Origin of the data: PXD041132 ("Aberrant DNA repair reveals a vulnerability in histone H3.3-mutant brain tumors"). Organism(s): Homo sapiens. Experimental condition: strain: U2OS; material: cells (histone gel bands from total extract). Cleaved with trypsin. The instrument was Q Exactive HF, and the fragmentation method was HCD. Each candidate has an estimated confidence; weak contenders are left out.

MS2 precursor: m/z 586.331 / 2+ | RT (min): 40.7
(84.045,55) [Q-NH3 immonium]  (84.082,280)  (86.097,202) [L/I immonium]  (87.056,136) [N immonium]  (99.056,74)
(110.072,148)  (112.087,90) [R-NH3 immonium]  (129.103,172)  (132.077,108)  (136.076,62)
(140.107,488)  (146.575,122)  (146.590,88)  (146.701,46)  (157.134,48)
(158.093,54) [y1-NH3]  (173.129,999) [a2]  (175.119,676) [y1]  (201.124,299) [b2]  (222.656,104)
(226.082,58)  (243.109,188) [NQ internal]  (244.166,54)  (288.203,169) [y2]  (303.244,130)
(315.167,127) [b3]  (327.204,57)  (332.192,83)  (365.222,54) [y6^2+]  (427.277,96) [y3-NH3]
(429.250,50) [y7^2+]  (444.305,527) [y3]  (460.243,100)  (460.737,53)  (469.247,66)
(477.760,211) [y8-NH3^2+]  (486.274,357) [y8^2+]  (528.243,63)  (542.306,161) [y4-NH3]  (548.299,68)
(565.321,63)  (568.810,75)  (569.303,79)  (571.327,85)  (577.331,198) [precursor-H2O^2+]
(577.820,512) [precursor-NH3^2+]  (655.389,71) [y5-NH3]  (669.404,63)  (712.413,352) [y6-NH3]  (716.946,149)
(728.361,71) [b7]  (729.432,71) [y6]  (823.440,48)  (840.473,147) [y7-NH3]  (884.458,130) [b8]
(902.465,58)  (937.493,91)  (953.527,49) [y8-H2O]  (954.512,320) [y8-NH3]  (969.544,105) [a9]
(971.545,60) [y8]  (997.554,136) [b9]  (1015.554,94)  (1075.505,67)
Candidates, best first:
1. SINQGLDRLR (99%)
Calculated monoisotopic mass: 1170.6469 Da
Cleavages seen: 6 of 9
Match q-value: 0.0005
Source protein: Alpha-2-macroglobulin receptor-associated protein (LRPAP1, P30533)
Protein positions: 230-239
Taxon: Homo sapiens
Neutral mass: 1170.647 Da